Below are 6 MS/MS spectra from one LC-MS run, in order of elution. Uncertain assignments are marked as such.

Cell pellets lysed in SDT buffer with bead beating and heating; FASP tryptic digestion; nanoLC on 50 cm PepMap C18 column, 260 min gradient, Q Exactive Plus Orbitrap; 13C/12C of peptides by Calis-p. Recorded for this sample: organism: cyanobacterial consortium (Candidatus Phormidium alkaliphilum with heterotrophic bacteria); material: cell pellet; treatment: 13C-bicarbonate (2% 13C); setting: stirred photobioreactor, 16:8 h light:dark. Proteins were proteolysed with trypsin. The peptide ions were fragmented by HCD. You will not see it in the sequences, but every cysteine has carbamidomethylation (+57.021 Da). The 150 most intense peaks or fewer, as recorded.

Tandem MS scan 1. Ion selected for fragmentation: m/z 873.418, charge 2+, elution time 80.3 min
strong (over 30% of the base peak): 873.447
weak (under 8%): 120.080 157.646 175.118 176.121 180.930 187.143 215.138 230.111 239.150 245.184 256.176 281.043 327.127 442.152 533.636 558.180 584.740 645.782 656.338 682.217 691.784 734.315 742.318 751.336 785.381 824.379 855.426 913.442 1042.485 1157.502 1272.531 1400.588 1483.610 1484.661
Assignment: VRGNTQEQEDDQTIL
Estimated confidence: 99%
Fragment matches:
internal TI-CO 187.143
internal TI 215.138
internal TQ 230.111
b2-NH3 239.150
y2 245.184
b2 256.176
b6 656.338
b12-H2O(2+) 691.784
b13-H2O(2+) 742.318
b13(2+) 751.336
b7 785.381
b8 913.442
b9 1042.485
b10 1157.502
b11 1272.531
b12 1400.588
b13-H2O 1483.610

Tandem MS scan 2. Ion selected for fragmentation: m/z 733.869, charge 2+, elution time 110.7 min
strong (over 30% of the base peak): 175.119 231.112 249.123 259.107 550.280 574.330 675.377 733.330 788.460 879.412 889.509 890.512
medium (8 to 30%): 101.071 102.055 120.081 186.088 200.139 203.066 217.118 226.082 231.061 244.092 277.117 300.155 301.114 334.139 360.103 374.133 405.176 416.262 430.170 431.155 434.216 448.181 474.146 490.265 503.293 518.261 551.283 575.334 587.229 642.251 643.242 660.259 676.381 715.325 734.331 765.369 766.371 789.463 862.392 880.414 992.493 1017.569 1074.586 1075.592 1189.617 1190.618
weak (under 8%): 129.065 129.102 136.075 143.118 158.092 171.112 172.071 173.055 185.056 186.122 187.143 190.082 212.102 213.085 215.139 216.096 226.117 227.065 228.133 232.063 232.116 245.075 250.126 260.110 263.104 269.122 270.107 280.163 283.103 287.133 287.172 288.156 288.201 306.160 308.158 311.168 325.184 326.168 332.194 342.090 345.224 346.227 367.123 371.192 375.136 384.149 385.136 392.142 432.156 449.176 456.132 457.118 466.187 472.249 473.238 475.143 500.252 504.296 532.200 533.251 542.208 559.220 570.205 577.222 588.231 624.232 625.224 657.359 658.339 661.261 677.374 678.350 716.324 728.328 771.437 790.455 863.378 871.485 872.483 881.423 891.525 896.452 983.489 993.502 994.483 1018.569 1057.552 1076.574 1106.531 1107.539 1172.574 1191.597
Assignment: EFDGQTLTASQLR as its M+1 isotope
Estimated confidence: 99%
Fragment matches:
immonium Q 101.071
a1 102.055
immonium F 120.081
y1-NH3 158.092
internal DG 173.055
y1 175.119
internal GQ 186.088
internal TL-CO 187.143
internal TL 215.139
internal SQ 216.096
a2 249.123
a2 13C 250.126
b2-H2O 259.107
b2-H2O 13C 260.110
internal FD 263.104
internal GQT-H2O 269.122
b2 277.117
internal GQT 287.133
y2 288.201
internal DGQ 301.114
b3-H2O 374.133
b3-H2O 13C 375.136
b3 392.142
y3 416.262
b4-H2O 431.155
b4-H2O 13C 432.156
internal FDGQ 448.181
y4 503.293
y4 13C 504.296
y5 574.330
y5 13C 575.334
b5 577.222
b6-H2O 660.259
b6-H2O 13C 661.261
y6 675.377
y6 13C 676.381
y7-NH3 771.437
y7 788.460
y7 13C 789.463
y8 889.509
y8 13C 890.512
y9 1017.569
y9 13C 1018.569
y10-NH3 1057.552
y10 1074.586
y10 13C 1075.592
y11 1189.617
y11 13C 1190.618

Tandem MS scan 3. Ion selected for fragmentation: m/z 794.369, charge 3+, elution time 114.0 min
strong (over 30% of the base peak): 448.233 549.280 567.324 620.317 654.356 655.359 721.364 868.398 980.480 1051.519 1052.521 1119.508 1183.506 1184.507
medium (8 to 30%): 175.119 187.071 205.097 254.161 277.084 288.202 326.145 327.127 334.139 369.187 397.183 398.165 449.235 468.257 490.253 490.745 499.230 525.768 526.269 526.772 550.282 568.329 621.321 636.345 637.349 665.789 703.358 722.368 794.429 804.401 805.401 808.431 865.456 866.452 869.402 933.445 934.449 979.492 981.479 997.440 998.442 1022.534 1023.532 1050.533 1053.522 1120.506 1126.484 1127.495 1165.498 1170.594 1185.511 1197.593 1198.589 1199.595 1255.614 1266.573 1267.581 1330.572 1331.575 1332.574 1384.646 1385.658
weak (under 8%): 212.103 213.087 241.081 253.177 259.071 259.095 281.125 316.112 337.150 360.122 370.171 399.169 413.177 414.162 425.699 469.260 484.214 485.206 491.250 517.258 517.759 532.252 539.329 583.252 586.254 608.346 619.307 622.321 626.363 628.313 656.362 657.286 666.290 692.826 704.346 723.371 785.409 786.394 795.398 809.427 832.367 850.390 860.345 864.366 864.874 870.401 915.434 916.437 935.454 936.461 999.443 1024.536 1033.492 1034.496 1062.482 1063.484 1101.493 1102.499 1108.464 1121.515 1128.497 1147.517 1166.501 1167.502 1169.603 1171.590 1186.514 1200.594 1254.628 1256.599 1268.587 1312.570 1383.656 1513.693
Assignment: RPDVVSPGGN[Deamidated]AFGEEM[Oxidation]TATCLR
Estimated confidence: 98%
Fragment matches:
y1 175.119
internal N[Deamidated]A 187.071
internal FG 205.097
internal PGG 212.103
internal PD 213.087
b2 254.161
internal EM[Oxidation] 277.084
y2 288.202
internal GEE 316.112
internal PGGN[Deamidated] 327.127
internal N[Deamidated]AF 334.139
b3 369.187
internal PGGN[Deamidated]A 398.165
internal PGGN[Deamidated]A 13C 399.169
y7-H2O(2+) 425.699
y3 448.233
y3 13C 449.235
b4 468.257
b4 13C 469.260
b10(2+) 490.745
b10(2+) 13C 491.250
y8(2+) 499.230
b11-H2O(2+) 517.258
b11-H2O(2+) 13C 517.759
y4-NH3 532.252
a5 539.329
y4 549.280
y4 13C 550.282
b5 567.324
b5 13C 568.329
y10-H2O(2+) 583.252
b13-H2O(2+) 619.307
y5 620.317
y5 13C 621.321
y5 13C2 622.321
a6 626.363
b13(2+) 628.313
b6-H2O 636.345
b6-H2O 13C 637.349
b6 654.356
b6 13C 655.359
b6 13C2 656.362
y11(2+) 665.789
y11(2+) 13C 666.290
b14(2+) 692.826
y6-H2O 703.358
y6-NH3 704.346
y6 721.364
y6 13C 722.368
y6 13C2 723.371
y7-CH4SO 804.401
y7-CH4SO 13C 805.401
b8 808.431
b8 13C 809.427
y16-CH4SO(2+) 832.367
y7-H2O 850.390
y16(2+) 864.366
y16(2+) 13C 864.874
b9 865.456
b9 13C 866.452
y7 868.398
y7 13C 869.402
y7 13C2 870.401
y8-CH4SO 933.445
y8-CH4SO 13C 934.449
y8-CH4SO 13C2 935.454
y8-CH4SO 13C3 936.461
b10 980.480
b10 13C 981.479
y8 997.440
y8 13C 998.442
y8 13C2 999.443
b11 1051.519
b11 13C 1052.521
b11 13C2 1053.522
y9-CH4SO 1062.482
y9-CH4SO 13C 1063.484
y9-H2O 1108.464
y10-CH4SO 1119.508
y10-CH4SO 13C 1120.506
y10-CH4SO 13C2 1121.515
y9 1126.484
y9 13C 1127.495
y9 13C2 1128.497
y10-H2O 1165.498
y10-H2O 13C 1166.501
y10-H2O 13C2 1167.502
a12 1170.594
a12 13C 1171.590
y10 1183.506
y10 13C 1184.507
y10 13C2 1185.511
y10 13C3 1186.514
b12 1198.589
b12 13C 1199.595
b12 13C2 1200.594
b13 1255.614
y11-CH4SO 1266.573
y11-CH4SO 13C 1267.581
y11-CH4SO 13C2 1268.587
y11-H2O 1312.570
y11 1330.572
y11 13C 1331.575
y11 13C2 1332.574
b14 1384.646
b14 13C 1385.658
b15 1513.693

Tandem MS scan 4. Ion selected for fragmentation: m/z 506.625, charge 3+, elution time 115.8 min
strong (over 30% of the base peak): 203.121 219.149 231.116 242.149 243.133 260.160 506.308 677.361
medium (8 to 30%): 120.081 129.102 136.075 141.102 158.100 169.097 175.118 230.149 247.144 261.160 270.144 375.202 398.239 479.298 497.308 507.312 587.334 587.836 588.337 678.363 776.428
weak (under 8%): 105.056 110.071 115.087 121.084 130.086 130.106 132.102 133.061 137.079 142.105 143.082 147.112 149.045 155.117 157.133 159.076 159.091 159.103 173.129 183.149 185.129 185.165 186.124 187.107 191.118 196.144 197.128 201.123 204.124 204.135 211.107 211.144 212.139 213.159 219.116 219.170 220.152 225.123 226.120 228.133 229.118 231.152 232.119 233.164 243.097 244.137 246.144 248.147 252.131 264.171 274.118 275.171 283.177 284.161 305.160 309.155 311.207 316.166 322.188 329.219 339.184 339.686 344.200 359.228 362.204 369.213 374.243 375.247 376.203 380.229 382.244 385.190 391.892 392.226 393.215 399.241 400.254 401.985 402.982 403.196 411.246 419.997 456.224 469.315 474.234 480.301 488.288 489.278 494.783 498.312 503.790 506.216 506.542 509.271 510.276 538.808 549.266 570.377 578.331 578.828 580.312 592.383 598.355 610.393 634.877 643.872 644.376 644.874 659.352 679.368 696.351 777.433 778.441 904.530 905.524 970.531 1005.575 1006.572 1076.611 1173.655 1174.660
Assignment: MVIPATKVPAFSAGK as its M+1 isotope
Estimated confidence: 99%
Fragment matches:
immonium F 120.081
immonium F 13C 121.084
y1-H2O 129.102
y1-NH3 130.086
y1-H2O 13C 130.106
y1 147.112
y2-H2O 186.124
y2-NH3 187.107
a2 203.121
a2 13C 204.124
y2 204.135
b2 231.116
b2 13C 232.119
internal PAT 270.144
y3 275.171
internal TKV-H2O 311.207
internal PAF 316.166
internal TKV 329.219
y7(2+) 339.184
y7(2+) 13C 339.686
b3 344.200
y4 362.204
y12(3+) 391.892
y12(3+) 13C 392.226
internal PATK 398.239
internal PATK 13C 399.241
internal ATKV 400.254
internal PAFS 403.196
internal PAFSA 474.234
internal PATKV 497.308
internal PATKV 13C 498.312
y5 509.271
y5 13C 510.276
y11(2+) 538.808
b11(2+) 578.331
b11(2+) 13C 578.828
y6 580.312
y12(2+) 587.334
y12(2+) 13C 587.836
y12(2+) 13C2 588.337
y13-H2O(2+) 634.877
y13(2+) 643.872
y13(2+) 13C 644.376
y13(2+) 13C2 644.874
y7-H2O 659.352
y7 677.361
y7 13C 678.363
y7 13C2 679.368
y8 776.428
y8 13C 777.433
y8 13C2 778.441
y9 904.530
y10 1005.575
y10 13C 1006.572
y11 1076.611
y12 1173.655
y12 13C 1174.660

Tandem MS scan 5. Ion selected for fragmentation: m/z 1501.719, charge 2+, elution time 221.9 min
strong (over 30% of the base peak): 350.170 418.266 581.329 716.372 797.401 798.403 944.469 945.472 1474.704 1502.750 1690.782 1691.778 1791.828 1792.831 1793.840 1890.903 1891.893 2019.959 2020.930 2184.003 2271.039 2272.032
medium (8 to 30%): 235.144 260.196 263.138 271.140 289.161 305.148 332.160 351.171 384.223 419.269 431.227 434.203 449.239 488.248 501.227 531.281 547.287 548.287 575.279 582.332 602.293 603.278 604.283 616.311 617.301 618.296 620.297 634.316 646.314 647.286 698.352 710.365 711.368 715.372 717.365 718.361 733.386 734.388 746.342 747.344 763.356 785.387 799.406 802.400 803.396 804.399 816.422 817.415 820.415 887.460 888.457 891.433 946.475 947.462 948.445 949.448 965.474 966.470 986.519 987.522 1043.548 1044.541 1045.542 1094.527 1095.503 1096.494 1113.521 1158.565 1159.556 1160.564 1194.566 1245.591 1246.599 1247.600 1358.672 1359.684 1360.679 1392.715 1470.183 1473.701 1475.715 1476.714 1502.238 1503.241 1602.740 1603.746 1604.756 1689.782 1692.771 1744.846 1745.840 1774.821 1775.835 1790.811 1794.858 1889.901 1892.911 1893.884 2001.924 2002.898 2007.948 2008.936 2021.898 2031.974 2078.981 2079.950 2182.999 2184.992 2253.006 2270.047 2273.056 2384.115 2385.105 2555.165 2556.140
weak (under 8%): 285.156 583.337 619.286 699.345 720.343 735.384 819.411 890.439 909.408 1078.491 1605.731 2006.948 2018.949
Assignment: SVYVGNLSYEVTSEDLSDVFSEYGTIK as its M+1 isotope
Estimated confidence: 99%
Fragment matches:
y2 260.196
internal VGN 271.140
internal GNL 285.156
b3-H2O 332.160
b3 350.170
b3 13C 351.171
internal VGNL 384.223
y4 418.266
y4 13C 419.269
b4-H2O 431.227
internal YVGN 434.203
b4 449.239
b5-H2O 488.248
y5 581.329
y5 13C 582.332
y5 13C2 583.337
b6-H2O 602.293
b6-NH3 603.278
b6-NH3 13C 604.283
b6 620.297
y6 710.365
y6 13C 711.368
b7-H2O 715.372
b7-NH3 716.372
b7 733.386
b7 13C 734.388
y7 797.401
y7 13C 798.403
y7 13C2 799.406
b8-H2O 802.400
b8-NH3 803.396
b8-NH3 13C 804.399
b8 820.415
y8 944.469
y8 13C 945.472
y8 13C2 946.475
b9-H2O 965.474
b9-NH3 966.470
y9 1043.548
b10-H2O 1094.527
b10-NH3 1095.503
y10 1158.565
b11-NH3 1194.566
y11 1245.591
y11 13C 1246.599
y11 13C2 1247.600
y12 1358.672
y12 13C 1359.684
y12 13C2 1360.679
y13 1473.701
y13 13C 1474.704
y13 13C2 1475.715
y13 13C3 1476.714
y14 1602.740
y14 13C 1603.746
y14 13C2 1604.756
y15 1689.782
y15 13C 1690.782
y15 13C2 1691.778
y15 13C3 1692.771
y16 1790.811
y16 13C 1791.828
y16 13C2 1792.831
y16 13C3 1793.840
y17 1889.901
y17 13C 1890.903
y17 13C2 1891.893
y17 13C3 1892.911
y18-NH3 2001.924
y18 2018.949
y18 13C 2019.959

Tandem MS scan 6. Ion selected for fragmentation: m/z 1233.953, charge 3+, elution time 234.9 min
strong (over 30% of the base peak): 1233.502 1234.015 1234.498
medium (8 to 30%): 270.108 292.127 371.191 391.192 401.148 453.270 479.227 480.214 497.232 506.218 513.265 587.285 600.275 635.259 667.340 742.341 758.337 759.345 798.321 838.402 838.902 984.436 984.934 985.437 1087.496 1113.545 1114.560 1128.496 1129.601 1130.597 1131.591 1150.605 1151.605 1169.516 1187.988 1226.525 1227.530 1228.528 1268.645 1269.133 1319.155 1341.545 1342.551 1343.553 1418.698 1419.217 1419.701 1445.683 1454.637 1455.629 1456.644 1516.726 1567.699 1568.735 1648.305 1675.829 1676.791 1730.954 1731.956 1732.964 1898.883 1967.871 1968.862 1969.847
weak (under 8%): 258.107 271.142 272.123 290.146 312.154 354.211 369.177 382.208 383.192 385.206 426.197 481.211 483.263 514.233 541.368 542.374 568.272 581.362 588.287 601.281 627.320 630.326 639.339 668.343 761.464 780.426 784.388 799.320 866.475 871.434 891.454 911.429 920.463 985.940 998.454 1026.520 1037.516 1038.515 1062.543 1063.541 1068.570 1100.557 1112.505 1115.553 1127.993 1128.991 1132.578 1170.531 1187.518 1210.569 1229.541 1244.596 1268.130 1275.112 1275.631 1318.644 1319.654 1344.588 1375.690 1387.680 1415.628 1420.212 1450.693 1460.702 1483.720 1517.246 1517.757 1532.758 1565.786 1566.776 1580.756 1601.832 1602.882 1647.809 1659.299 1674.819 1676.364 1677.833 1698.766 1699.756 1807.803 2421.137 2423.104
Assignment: AGGPVDAVIEQ[Deamidated]LKPLLEPGDMIIDGGNSLYEDTDR as its M+1 isotope
Estimated confidence: 55%
Alternative assignments: AGGPVDAVIEQLKPLLEPGDMIIDGGNSLYEDTDR as its M+2 isotope (35%)
Fragment matches, taking the likeliest candidate:
internal PGD 270.108
y2 290.146
internal PVD 312.154
a5 354.211
internal GPVD 369.177
b5 382.208
internal PVDA 383.192
internal VDAV 385.206
y3 391.192
internal PGDM 401.148
internal PLLE 453.270
b6-H2O 479.227
b6 497.232
y4 506.218
internal PGDMI 514.233
b7 568.272
internal PGDMII 627.320
y5 635.259
b8 667.340
b8 13C 668.343
b9 780.426
y6 798.321
y6 13C 799.320
b17(2+) 866.475
b10-H2O 891.454
y18(2+) 984.436
y18(2+) 13C 984.934
y18(2+) 13C2 985.437
y18(2+) 13C3 985.940
y8 998.454
b11 1038.515
y9 1112.505
y10 1169.516
y22(2+) 1210.569
y11 1226.525
y11 13C 1227.530
y11 13C2 1228.528
y11 13C3 1229.541
y12 1341.545
y12 13C 1342.551
y12 13C2 1343.553
y13 1454.637
y13 13C 1455.629
y13 13C2 1456.644
y27(2+) 1516.726
b30(2+) 1532.758
y14 1567.699
b16 1602.882
y30(2+) 1659.299
y15 1698.766
y15 13C 1699.756
b17 1731.956
b17 13C 1732.964
y18 1967.871
y18 13C 1968.862